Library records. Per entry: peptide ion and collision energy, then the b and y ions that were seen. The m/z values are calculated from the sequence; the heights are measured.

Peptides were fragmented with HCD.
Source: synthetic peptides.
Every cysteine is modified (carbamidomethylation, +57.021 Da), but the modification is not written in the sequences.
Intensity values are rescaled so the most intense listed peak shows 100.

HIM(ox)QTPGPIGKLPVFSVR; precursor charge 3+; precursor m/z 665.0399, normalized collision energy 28
<pre>
175.119/20 "y1";
251.150/17 "b2";
496.255/13 "b9^2+";
501.808/9 "y9^2+";
627.292/12 "b5";
645.355/45 "b12^2+";
683.914/9 "y13^2+";
704.409/100 "y6";
743.416/7 "b14^2+";
781.366/20 "b7";
817.493/16 "y7";
860.466/22 "b16^2+";
871.985/29 "y16^2+";
991.503/14 "b9";
1002.609/17 "y9"
</pre>

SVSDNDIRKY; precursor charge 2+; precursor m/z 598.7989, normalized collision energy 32
<pre>
182.081/30 "y1";
187.108/29 "b2";
274.140/3 "b3";
310.176/3 "y2";
389.167/2 "b4";
404.719/10 "y6^2+";
462.233/7 "y7^2+";
466.277/7 "y3";
505.749/43 "y8^2+";
508.262/3 "b9^2+";
555.283/6 "y9^2+";
579.361/29 "y4";
694.388/10 "y5";
808.431/24 "y6";
887.422/2 "b8";
923.458/17 "y7";
1010.490/100 "y8"
</pre>

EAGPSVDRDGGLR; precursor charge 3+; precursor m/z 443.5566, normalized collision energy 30
<pre>
175.119/7 "y1";
201.087/4 "b2";
337.191/19 "y6^2+";
345.224/1 "y3";
394.704/38 "y7^2+";
402.246/13 "y4";
444.238/34 "y8^2+";
487.754/100 "y9^2+";
517.273/4 "y5";
536.281/36 "y10^2+";
564.791/72 "y11^2+";
600.310/15 "y12^2+"
</pre>

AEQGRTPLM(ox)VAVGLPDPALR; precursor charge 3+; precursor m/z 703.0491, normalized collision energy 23
<pre>
175.119/2 "y1";
201.087/3 "b2";
288.203/1 "y2";
329.146/1 "b3";
334.690/13 "y6^2+";
391.232/4 "y7^2+";
427.230/1 "b8^2+";
456.293/16 "y4";
469.277/2 "y9^2+";
500.748/25 "b9^2+";
542.268/2 "b5";
550.282/41 "b10^2+";
571.320/2 "y5";
585.800/71 "b11^2+";
635.335/30 "b12^2+";
643.316/5 "b6";
663.845/54 "b13^2+";
668.373/100 "y6";
720.387/22 "b14^2+";
781.457/11 "y7";
838.478/58 "y8";
853.453/3 "b8";
890.001/3 "y17^2+";
937.547/22 "y9";
954.030/4 "y18^2+";
1000.488/4 "b9";
1008.584/7 "y10";
1107.652/3 "y11";
1170.594/5 "b11";
1326.683/2 "b13";
1439.767/2 "b14"
</pre>

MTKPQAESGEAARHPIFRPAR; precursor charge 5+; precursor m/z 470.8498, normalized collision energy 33
<pre>
175.119/4 "y1";
233.095/1 "b2";
286.177/1 "y7^3+";
343.209/2 "y3";
428.761/5 "y7^2+";
431.255/8 "y11^3+";
458.243/1 "b4";
493.276/7 "y13^3+";
497.291/3 "y8^2+";
522.287/32 "y14^3+";
531.260/1 "b15^3+";
565.301/18 "y15^3+";
588.980/29 "y16^3+";
631.666/18 "y17^3+";
664.017/100 "y18^3+";
782.926/6 "y14^2+";
847.448/2 "y15^2+";
882.966/10 "y16^2+";
946.996/3 "y17^2+"
</pre>

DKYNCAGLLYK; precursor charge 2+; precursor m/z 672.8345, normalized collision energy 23
<pre>
147.113/21 "y1";
244.129/46 "b2";
310.176/42 "y2";
407.193/20 "b3";
423.260/13 "y3";
518.250/2 "b9^2+";
521.235/7 "b4";
536.344/3 "y4";
551.273/6 "y9^2+";
593.366/16 "y5";
615.321/58 "y10^2+";
681.266/6 "b5";
752.303/6 "b6";
824.433/19 "y7";
922.409/16 "b8";
938.476/61 "y8";
1035.493/30 "b9";
1101.540/100 "y9";
1198.556/21 "b10"
</pre>

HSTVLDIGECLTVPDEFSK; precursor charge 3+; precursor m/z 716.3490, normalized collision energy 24
<pre>
147.113/2 "y1";
225.098/2 "b2";
234.145/4 "y2";
327.166/1 "b6^2+";
361.671/10 "y6^2+";
381.213/4 "y3";
383.708/4 "b7^2+";
411.206/3 "y7^2+";
412.219/5 "b8^2+";
425.214/4 "b4";
476.740/8 "b9^2+";
510.256/4 "y4";
518.271/1 "y9^2+";
538.298/7 "b5";
556.756/7 "b10^2+";
598.287/5 "y10^2+";
613.298/3 "b11^2+";
625.283/2 "y5";
653.325/21 "b6";
662.808/1 "y11^2+";
663.822/11 "b12^2+";
713.356/1 "b13^2+";
722.336/100 "y6";
747.861/1 "y13^2+";
766.409/27 "b7";
821.404/24 "y7";
823.431/13 "b8";
883.917/2 "b16^2+";
922.452/49 "y8";
952.473/25 "b9";
961.974/1 "y17^2+";
1035.536/11 "y9";
1112.504/14 "b10";
1195.566/8 "y10";
1225.588/3 "b11";
1326.636/2 "b12";
1381.630/2 "y12";
1425.704/1 "b13"
</pre>

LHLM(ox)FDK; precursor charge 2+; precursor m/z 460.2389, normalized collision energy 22
<pre>
147.113/11 "y1";
251.150/60 "b2";
262.140/3 "y2";
364.234/10 "b3";
387.186/1 "b6^2+";
403.697/100 "y6^2+";
409.208/4 "y3";
511.270/4 "b4";
556.244/11 "y4";
658.338/3 "b5";
669.328/85 "y5";
773.365/12 "b6";
806.387/7 "y6"
</pre>

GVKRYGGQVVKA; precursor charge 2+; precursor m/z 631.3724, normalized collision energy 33
<pre>
157.097/5 "b2";
218.150/90 "y2";
317.218/22 "y3";
416.287/2 "y4";
423.733/27 "b8^2+";
441.293/6 "b4";
473.267/87 "b9^2+";
522.801/42 "b10^2+";
553.327/4 "y10^2+";
586.849/19 "b11^2+";
604.357/4 "b5";
718.399/5 "b7";
821.452/2 "y8";
846.458/30 "b8";
945.526/66 "b9";
977.553/2 "y9";
1044.595/100 "b10"
</pre>

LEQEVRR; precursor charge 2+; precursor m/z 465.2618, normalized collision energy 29
<pre>
175.119/83 "y1";
243.134/48 "b2";
344.198/100 "y5^2+";
371.193/12 "b3";
408.720/45 "y6^2+";
430.288/9 "y3";
687.390/10 "y5";
755.405/30 "b6"
</pre>